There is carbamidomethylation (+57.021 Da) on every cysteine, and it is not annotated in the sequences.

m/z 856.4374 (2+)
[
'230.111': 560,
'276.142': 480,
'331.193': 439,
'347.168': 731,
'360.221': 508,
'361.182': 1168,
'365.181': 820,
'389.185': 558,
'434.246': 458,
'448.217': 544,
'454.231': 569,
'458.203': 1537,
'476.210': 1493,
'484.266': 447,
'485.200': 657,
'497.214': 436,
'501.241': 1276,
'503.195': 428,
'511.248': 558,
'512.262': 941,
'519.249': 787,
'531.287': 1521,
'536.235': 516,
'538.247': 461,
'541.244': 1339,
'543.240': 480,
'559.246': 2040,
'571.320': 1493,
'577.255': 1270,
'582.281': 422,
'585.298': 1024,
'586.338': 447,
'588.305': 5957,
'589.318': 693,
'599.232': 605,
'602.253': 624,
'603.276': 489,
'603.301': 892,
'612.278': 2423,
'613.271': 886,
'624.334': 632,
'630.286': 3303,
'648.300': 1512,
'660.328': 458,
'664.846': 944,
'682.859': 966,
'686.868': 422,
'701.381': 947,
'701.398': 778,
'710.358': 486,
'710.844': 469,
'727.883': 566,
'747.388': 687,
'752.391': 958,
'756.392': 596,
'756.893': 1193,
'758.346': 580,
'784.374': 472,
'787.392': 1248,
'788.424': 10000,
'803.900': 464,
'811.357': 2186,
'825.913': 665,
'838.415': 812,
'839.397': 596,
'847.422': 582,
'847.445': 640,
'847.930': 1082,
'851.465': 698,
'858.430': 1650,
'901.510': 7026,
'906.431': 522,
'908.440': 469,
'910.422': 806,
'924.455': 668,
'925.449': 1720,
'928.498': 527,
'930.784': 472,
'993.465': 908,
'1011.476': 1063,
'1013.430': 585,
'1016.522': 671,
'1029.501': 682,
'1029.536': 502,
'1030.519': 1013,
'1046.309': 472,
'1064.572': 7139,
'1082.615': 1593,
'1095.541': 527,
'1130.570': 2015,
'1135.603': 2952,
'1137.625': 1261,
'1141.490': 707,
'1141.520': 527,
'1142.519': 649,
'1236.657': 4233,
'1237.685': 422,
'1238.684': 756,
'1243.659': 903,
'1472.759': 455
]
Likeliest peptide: EAFQTAYLSLGGLGER
Posterior probability: 99%
Competing matches: none found
Modifications: none; Theoretical neutral mass: 1710.8577 Da; Error: +1.5 ppm; Matched intensity: 53%; Cleavages seen: 11 of 15; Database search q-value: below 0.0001; Protein's organism: Homo sapiens; Precursor neutral mass: 1710.860 Da
Fragment assignments: internal-QT 230.111, internal-AFQ 347.168, y3 361.182, a4 448.217, b4-H2O 458.203, b4 476.210, y5 531.287, b5-H2O 559.246, b5 577.255, y6 588.305, b6-H2O 630.286, b6 648.300, y13^2 682.859, y7 701.398, y14-H2O^2 747.388, y14^2 756.392, y8 788.424, b7 811.357, p-H2O^2 847.422, p-NH3^2 847.930, y9 901.510, b8-H2O 906.431, b8 924.455, b9-H2O 993.465, b9 1011.476, y10 1064.572, y11 1135.603, y12 1236.657

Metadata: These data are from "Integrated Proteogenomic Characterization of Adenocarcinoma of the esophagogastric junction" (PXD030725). The material is from Homo sapiens. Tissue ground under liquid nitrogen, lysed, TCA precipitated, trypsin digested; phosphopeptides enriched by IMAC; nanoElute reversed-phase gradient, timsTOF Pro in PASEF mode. Sample conditions: material: esophagogastric junction tissue. The protease used was trypsin.